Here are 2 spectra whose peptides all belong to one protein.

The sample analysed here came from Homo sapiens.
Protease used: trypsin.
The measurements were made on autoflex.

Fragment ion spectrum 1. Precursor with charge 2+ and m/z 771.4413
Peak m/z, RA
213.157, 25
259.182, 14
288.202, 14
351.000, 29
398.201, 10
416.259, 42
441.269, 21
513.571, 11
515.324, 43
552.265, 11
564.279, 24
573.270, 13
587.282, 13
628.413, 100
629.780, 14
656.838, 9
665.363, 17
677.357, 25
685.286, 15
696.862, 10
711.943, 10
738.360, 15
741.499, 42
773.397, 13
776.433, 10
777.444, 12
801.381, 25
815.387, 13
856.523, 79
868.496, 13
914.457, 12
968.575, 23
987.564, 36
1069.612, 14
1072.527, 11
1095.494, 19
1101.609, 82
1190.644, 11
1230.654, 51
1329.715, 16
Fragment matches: y(2) (288.202), y(3) (416.259), y(4) (515.324), y(5) (628.413), y(6) (741.499), y(7) (856.523), y(8) (987.564), y(9) (1101.609), y(10) (1230.654), y(11) (1329.715), y(11)++ (665.363), b(2) (213.157), b(4) (441.269), b(7) (801.381), b(8) (914.457), y(11)-NH3++ (656.838)
Proposed peptide: LVVENMDILVQIR (high, 99%)

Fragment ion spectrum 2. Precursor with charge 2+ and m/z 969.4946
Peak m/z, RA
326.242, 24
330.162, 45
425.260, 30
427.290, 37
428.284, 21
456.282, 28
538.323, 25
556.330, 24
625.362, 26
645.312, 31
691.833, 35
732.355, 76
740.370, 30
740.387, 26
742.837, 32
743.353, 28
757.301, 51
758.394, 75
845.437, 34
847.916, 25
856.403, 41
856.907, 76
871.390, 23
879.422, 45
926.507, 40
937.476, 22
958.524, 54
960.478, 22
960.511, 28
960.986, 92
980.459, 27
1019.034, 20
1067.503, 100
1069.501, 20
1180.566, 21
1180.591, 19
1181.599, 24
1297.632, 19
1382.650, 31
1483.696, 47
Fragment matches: y(3) (425.260), y(5) (732.355), y(6) (879.422), y(7) (980.459), y(8) (1067.503), y(9) (1180.591), y(11) (1382.650), y(11)++ (691.833), y(12) (1483.696), y(14)++ (856.403), b(3) (326.242), b(5) (556.330), b(7) (758.394), b(5)-H2O (538.323), b(6)-H2O (625.362), b(7)-H2O (740.387), prec-H2O++ (960.478), prec-NH3++ (960.986), internal-VET (330.162), y(14)++ isotope (856.907), y(9) isotope (1181.599)
Proposed peptide: LLVETSDLSTFC[Carbamidomethyl]FHLR (high, 99%)

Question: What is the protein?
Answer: Nck-associated protein 1-like (NCKAP1L, P55160).

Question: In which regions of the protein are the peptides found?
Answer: LLVETSDLSTFCFHLR (531-546), LVVENMDILVQIR (870-882).

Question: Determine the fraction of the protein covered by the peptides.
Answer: 29 of 1127 amino acid residues (3%).